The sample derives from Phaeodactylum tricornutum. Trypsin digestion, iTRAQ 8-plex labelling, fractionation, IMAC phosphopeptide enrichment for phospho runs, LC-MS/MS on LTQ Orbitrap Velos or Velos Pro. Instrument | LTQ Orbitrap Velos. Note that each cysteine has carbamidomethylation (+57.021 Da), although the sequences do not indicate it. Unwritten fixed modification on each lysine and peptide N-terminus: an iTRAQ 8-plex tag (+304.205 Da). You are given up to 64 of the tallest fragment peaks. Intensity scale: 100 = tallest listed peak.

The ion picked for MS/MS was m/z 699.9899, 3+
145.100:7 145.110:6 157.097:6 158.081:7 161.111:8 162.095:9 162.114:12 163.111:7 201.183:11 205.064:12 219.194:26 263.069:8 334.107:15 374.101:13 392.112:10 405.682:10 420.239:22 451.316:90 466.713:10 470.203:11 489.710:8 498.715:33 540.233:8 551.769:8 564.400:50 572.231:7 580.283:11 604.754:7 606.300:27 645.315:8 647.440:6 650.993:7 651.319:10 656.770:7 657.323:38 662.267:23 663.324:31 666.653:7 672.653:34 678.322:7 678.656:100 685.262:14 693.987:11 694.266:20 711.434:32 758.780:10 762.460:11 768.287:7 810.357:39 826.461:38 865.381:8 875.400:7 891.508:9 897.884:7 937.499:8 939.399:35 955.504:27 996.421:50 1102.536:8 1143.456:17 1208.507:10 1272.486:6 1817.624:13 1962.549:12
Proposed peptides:
#1 DGEGM[Oxidation]EGM[Oxidation]EDM[Oxidation]LK | 99%
Modifications: oxidation on M5, oxidation on M8 and oxidation on M11; Elemental formula: C70[13C]14H140N20[15N]2O33S3; Mass error: -2.2 ppm; Cleavages seen: 11 of 12; Neutral mass: 2096.948 Da; Residues whose order the peaks leave open: G2-E3
Peak labels: 205.064 [int(GM[Oxidation])], 263.069 [int(DM[Oxidation])], 334.107 [int(EGM[Oxidation])], 374.101 [int(M[Oxidation]ED-H2O)], 392.112 [int(M[Oxidation]ED)], 420.239 [b1], 451.316 [y1], 551.769 [y6^2+], 564.400 [y2], 580.283 [y7^2+], 606.300 [b3], 645.315 [b4-H2O], 647.440 [y3-CH4SO], 663.324 [b4], 678.656 [precursor-CH4SO^3+], 693.987 [precursor-H2O^3+], 711.434 [y3], 762.460 [y4-CH4SO], 810.357 [b5], 826.461 [y4], 875.400 [b6-CH4SO], 891.508 [y5-CH4SO], 937.499 [y5-H2O], 939.399 [b6], 955.504 [y5], 996.421 [b7], 1102.536 [y6], 1143.456 [b8], 1208.507 [b9-CH4SO], 1272.486 [b9]